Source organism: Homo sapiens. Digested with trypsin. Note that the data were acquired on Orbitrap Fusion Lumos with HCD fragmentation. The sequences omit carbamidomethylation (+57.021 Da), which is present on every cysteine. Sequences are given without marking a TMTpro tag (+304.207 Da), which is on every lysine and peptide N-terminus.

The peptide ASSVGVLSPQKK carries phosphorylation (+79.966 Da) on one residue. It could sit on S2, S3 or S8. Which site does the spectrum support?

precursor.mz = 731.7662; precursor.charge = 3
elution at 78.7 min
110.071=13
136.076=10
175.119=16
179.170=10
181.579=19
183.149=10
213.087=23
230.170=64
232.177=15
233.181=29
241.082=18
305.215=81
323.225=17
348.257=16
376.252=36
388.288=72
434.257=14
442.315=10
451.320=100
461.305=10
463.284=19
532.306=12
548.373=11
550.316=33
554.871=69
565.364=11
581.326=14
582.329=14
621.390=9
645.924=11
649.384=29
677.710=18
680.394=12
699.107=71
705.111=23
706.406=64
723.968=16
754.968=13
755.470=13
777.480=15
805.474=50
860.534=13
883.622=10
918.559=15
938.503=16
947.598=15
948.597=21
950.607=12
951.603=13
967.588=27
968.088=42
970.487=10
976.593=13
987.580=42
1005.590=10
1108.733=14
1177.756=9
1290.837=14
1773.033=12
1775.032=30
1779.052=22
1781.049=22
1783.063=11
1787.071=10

The signal assigned to b3 at 550.316, b5 at 706.406 and b6 at 805.474 is compatible with S8 and not with S3. b3 at 550.316, b5 at 706.406 and b6 at 805.474 can be explained by S8 but not by S2. Result: site S8, ASSVGVLS(ph)PQKK.

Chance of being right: 99%
Fragment annotation: 451.32 -> y1; 883.62 -> y2; 442.32 -> y2 2+; 1108.73 -> y4; 554.87 -> y4 2+; 376.25 -> b1; 463.28 -> b2; 550.32 -> b3; 649.38 -> b4; 706.41 -> b5; 805.47 -> b6; 918.56 -> b7; 1177.76 -> y5-H3PO4; 1290.84 -> y6-H3PO4; 645.92 -> y6-H3PO4 2+; 723.97 -> y8-H3PO4 2+; 860.53 -> y11-H3PO4 2+; 532.31 -> b3-H2O; 987.58 -> b8-H3PO4; 348.26 -> a1; 621.39 -> a4; 777.48 -> a6; 699.11 -> precursor-H3PO4 3+; 305.22 -> intact tag